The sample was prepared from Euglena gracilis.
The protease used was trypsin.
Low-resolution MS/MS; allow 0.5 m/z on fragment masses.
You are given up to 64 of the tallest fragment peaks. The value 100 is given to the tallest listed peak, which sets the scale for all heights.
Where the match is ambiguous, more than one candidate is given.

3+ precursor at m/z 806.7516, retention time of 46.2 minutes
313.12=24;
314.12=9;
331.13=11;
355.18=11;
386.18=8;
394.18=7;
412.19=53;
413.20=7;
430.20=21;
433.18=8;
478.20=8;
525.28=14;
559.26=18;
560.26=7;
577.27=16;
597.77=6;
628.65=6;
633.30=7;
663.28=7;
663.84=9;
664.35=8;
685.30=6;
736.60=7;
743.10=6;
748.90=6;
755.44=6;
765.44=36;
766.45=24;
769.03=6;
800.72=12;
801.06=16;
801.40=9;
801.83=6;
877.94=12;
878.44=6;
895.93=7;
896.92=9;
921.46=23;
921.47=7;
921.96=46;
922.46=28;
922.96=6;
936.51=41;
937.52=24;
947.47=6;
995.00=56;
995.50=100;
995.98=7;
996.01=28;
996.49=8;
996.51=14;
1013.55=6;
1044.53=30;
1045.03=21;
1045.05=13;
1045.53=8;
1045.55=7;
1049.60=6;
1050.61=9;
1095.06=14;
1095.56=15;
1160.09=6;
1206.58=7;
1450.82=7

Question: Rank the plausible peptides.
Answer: TGATVFSEEGLNYLGNPSLIHAK - almost certain, 99%

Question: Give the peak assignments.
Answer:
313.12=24 [b(4)-H2O];
314.12=9 [?];
331.13=11 [b(4)];
355.18=11 [y(3)];
386.18=8 [?];
394.18=7 [?];
412.19=53 [b(5)-H2O];
413.20=7 [b(5)-H2O isotope];
430.20=21 [b(5)];
433.18=8 [?];
478.20=8 [?];
525.28=14 [y(10)²⁺];
559.26=18 [b(6)-H2O];
560.26=7 [b(6)-H2O isotope];
577.27=16 [b(6)];
597.77=6 [y(11)-H2O²⁺];
628.65=6 [?];
633.30=7 [?];
663.28=7 [?];
663.84=9 [y(12)²⁺ or y(18)³⁺];
664.35=8 [b(7)];
685.30=6 [b(13)²⁺];
736.60=7 [?];
743.10=6 [?];
748.90=6 [y(14)²⁺];
755.44=6 [?];
765.44=36 [y(7)];
766.45=24 [?];
769.03=6 [?];
800.72=12 [?];
801.06=16 [precursor-H2O³⁺];
801.40=9 [?];
801.83=6 [?];
877.94=12 [y(16)²⁺];
878.44=6 [?];
895.93=7 [?];
896.92=9 [?];
921.46=23 [?];
921.47=7 [?];
921.96=46 [y(17)²⁺];
922.46=28 [b(9)];
922.96=6 [?];
936.51=41 [y(9)];
937.52=24 [y(9) isotope];
947.47=6 [?];
995.00=56 [?];
995.50=100 [y(18)²⁺];
995.98=7 [?];
996.01=28 [?];
996.49=8 [?];
996.51=14 [?];
1013.55=6 [?];
1044.53=30 [y(19)²⁺];
1045.03=21 [?];
1045.05=13 [?];
1045.53=8 [?];
1045.55=7 [?];
1049.60=6 [y(10)];
1050.61=9 [?];
1095.06=14 [?];
1095.56=15 [y(20)²⁺];
1160.09=6 [?];
1206.58=7 [b(12)];
1450.82=7 [?]